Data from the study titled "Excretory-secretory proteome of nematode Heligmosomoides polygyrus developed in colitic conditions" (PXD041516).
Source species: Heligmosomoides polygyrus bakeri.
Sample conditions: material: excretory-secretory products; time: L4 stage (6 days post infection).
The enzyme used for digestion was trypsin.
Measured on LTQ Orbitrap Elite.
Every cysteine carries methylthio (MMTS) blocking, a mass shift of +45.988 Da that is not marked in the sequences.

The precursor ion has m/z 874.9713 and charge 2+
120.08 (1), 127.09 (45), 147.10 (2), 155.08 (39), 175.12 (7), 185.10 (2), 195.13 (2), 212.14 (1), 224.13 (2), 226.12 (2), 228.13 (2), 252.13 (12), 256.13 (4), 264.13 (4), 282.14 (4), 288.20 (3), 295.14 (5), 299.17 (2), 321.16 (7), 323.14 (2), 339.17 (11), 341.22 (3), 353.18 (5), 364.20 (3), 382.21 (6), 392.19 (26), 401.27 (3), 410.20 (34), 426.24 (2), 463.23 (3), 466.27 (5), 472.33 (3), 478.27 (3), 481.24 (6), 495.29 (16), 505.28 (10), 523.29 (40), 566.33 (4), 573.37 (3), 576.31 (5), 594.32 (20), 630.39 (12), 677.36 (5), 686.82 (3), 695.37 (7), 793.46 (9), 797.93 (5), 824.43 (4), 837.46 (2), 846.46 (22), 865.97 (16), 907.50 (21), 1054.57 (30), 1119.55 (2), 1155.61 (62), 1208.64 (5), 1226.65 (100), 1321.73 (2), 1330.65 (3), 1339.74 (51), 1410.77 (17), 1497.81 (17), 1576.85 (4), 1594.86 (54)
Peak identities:
175.12 → y1 +R
288.20 → y2 +I
472.33 → y4 +AL
573.37 → y5 +T
630.39 → y6 +G
793.46 → y7 +Y
907.50 → y8 +N
1054.57 → y9 +F
1155.61 → y10 +T
1226.65 → y11 +A
1339.74 → y12 +I
1410.77 → y13 +A
1497.81 → y14 +S
1594.86 → y15 +P
797.93 → y15^2+
846.46 → y16^2+ +P
155.08 → b2 +GP
252.13 → b3 +P
339.17 → b4 +S
410.20 → b5 +A
523.29 → b6 +I
594.32 → b7 +A
695.37 → b8 +T
1119.55 → b11 +FNY
1208.64 → y11-H2O
1321.73 → y12-H2O
1576.85 → y15-H2O
837.46 → y16-H2O^2+
321.16 → b4-H2O
392.19 → b5-H2O
505.28 → b6-H2O
576.31 → b7-H2O
677.36 → b8-H2O
824.43 → b9-H2O
1330.65 → b14-H2O
127.09 → a2
382.21 → a5
495.29 → a6
566.33 → a7
865.97 → precursor-H2O^2+
264.13 → internal PPS-H2O
282.14 → internal PPS
353.18 → internal PPSA
466.27 → internal PPSAI
120.08 → imm(F)
Top candidate: GPPSAIATFNYGTALIR, probability 0.99
Theoretical neutral mass: 1747.9257 Da
Precursor mass error: +1.3 ppm
Intensity explained: 94%
Bond coverage: 15 of 16
Species: Heligmosomoides polygyrus
Neutral mass: 1747.928 Da
Order not fixed by the main ion series: A14-L15